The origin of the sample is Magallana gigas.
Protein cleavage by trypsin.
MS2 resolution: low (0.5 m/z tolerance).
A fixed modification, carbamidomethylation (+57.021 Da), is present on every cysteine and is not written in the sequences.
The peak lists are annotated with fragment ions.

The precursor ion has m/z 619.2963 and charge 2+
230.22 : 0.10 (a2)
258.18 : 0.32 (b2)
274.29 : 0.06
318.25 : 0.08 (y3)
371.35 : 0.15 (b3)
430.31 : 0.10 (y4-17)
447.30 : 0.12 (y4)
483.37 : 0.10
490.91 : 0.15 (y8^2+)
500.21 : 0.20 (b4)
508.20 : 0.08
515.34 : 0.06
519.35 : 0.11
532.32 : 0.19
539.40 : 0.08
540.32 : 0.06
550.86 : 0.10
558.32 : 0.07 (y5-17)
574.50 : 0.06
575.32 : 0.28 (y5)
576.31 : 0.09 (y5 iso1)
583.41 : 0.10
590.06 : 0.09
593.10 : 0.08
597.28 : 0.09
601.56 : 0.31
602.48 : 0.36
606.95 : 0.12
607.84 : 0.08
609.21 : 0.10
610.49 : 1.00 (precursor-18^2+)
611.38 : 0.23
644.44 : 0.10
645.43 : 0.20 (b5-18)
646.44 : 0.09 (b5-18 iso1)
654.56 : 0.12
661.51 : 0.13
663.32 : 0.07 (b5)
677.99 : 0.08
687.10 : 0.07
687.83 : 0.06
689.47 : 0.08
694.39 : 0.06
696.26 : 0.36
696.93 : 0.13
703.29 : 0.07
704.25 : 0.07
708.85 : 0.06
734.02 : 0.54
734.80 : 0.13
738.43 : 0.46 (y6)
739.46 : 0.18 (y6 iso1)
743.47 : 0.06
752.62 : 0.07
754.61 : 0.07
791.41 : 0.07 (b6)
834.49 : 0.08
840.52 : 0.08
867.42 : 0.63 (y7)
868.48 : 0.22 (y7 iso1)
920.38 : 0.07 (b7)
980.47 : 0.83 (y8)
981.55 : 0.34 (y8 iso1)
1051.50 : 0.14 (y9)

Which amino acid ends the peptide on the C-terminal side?
K (lysine).

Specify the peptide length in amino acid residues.
A total of 10 residues.

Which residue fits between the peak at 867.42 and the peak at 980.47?
A gap of 113.05 fits leucine or isoleucine (L/I), residue mass 113.08.

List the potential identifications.
#1 WAIEYQEGNK, probability 0.99

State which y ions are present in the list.
y3, y4, y5, y6, y7, y8 and y9.